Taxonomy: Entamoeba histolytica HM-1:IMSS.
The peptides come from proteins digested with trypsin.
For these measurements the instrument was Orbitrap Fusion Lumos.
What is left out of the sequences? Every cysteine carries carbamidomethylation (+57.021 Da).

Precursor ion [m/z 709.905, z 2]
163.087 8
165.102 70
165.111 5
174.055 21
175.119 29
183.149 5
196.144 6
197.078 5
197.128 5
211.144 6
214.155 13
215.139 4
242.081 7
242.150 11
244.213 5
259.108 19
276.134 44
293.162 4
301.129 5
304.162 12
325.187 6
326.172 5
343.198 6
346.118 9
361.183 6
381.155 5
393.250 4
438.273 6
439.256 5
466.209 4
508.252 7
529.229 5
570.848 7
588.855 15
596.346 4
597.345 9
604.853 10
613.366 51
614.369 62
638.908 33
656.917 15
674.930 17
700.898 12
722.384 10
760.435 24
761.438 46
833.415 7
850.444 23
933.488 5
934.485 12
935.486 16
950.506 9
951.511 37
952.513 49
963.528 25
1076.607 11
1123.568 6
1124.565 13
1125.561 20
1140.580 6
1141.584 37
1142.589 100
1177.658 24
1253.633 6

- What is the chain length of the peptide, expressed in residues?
  12 amino acid residues.

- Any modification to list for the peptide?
  The answer is no.

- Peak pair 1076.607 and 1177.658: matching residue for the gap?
  The difference is 101.051, which corresponds to threonine (T), residue mass 101.048.

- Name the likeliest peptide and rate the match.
  QLTLIQTIFGER (99%)

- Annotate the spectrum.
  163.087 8 ?
165.102 70 ?
165.111 5 ?
174.055 21 ?
175.119 29 y1
183.149 5 ?
196.144 6 ?
197.078 5 ?
197.128 5 ?
211.144 6 ?
214.155 13 a2
215.139 4 ?
242.081 7 ?
242.150 11 b2
244.213 5 ?
259.108 19 ?
276.134 44 ?
293.162 4 ?
301.129 5 ?
304.162 12 y2
325.187 6 b3-18
326.172 5 b3-17
343.198 6 b3
346.118 9 ?
361.183 6 y3
381.155 5 ?
393.250 4 ?
438.273 6 b4-18
439.256 5 b4-17
466.209 4 ?
508.252 7 y4
529.229 5 ?
570.848 7 ?
588.855 15 ?
596.346 4 ?
597.345 9 ?
604.853 10 ?
613.366 51 ?
614.369 62 ?
638.908 33 ?
656.917 15 ?
674.930 17 ?
700.898 12 precursor-18^2
722.384 10 y6
760.435 24 ?
761.438 46 ?
833.415 7 y7-17
850.444 23 y7
933.488 5 ?
934.485 12 ?
935.486 16 ?
950.506 9 ?
951.511 37 ?
952.513 49 ?
963.528 25 y8
1076.607 11 y9
1123.568 6 ?
1124.565 13 ?
1125.561 20 ?
1140.580 6 ?
1141.584 37 ?
1142.589 100 ?
1177.658 24 y10
1253.633 6 ?